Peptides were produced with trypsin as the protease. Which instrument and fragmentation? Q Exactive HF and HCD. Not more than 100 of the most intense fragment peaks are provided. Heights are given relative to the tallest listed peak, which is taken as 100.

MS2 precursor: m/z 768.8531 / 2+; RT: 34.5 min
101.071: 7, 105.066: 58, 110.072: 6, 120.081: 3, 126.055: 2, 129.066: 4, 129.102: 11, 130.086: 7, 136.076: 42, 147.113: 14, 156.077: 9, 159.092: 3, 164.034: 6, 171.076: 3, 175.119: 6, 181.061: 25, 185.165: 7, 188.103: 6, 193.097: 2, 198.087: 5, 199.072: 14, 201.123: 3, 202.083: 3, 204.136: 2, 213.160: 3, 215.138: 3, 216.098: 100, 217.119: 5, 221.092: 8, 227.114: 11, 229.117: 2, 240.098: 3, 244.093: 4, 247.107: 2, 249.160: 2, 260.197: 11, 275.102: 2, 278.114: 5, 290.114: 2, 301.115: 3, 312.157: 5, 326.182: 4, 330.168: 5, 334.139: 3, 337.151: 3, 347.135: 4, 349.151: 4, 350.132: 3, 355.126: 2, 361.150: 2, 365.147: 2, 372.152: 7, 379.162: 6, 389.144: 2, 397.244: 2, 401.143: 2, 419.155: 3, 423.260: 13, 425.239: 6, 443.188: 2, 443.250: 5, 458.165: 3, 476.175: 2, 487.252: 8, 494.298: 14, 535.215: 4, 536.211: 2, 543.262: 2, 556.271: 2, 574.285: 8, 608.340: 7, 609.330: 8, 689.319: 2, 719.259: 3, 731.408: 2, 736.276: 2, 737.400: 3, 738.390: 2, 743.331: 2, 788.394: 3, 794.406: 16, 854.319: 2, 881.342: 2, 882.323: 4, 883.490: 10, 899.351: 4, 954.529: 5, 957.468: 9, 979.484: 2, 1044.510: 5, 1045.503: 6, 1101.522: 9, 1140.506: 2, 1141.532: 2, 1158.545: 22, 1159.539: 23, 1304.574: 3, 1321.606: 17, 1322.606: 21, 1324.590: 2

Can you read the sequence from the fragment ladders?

Precursor (2+) at m/z 768.8531: neutral mass 1535.692 Da.

Take water plus a proton (19.018) as the start and read the y series from the C-terminus:
y1 147.113: +128.095 = K
y2 260.197: +113.084 = L/I
y3 423.260: +163.063 = Y
y4 494.298: +71.038 = A
y5 608.340: +114.042 = N
y? 794.406: +186.066 = a gap that could be W, or A + D, or E + G
y? 957.468: +163.062 = Y
y? 1044.510: +87.042 = S
y? 1101.522: +57.012 = G
y? 1158.545: +57.023 = G
y? 1321.606: +163.061 = Y
Subtracting the last y ion from MH+: 215.09 = a gap that could be N + T, or Q + S

b ladder, starting at 1.007 for a proton, read from the N-terminus:
b2 216.098: +215.091 = a gap that could be N + T, or Q + S
b3 379.162: +163.064 = Y

Sequence with mass gaps: {215.091}YGGSY{186.066}NAYLK. L is written for L/I.

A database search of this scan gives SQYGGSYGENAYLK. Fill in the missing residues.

215.091 = SQ (calculated 215.091)
186.066 = GE (calculated 186.064)
Whole peptide: calculated 1535.689 Da, measured 1535.692.

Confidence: almost certain, 99%
Marked peaks: 216.098 = b_2; 136.076 = immonium Y; 1159.539 = y_11 13C; 1158.545 = y_11; 1322.606 = y_12 13C; 1321.606 = y_12; 794.406 = y_7; 199.072 = b_2-NH3; 147.113 = y_1; 494.298 = y_4; 423.260 = y_3; 129.102 = y_1-H2O; 260.197 = y_2; 1101.522 = y_10; 957.468 = y_8; 221.092 = int. YG; 101.071 = immonium Q; 608.340 = y_5; 372.152 = int. GENA; 130.086 = y_1-NH3; 188.103 = a_2; 379.162 = b_3; 198.087 = b_2-H2O; 1044.510 = y_9; 278.114 = int. YGG; 349.151 = int. QYG; 244.093 = int. EN; 202.083 = int. GGS; 301.115 = int. GEN; 419.155 = b_4-NH3; 1304.574 = y_12-NH3; 193.097 = int. YG-CO; 365.147 = int. YGGS; 476.175 = b_5-NH3; 361.150 = b_3-H2O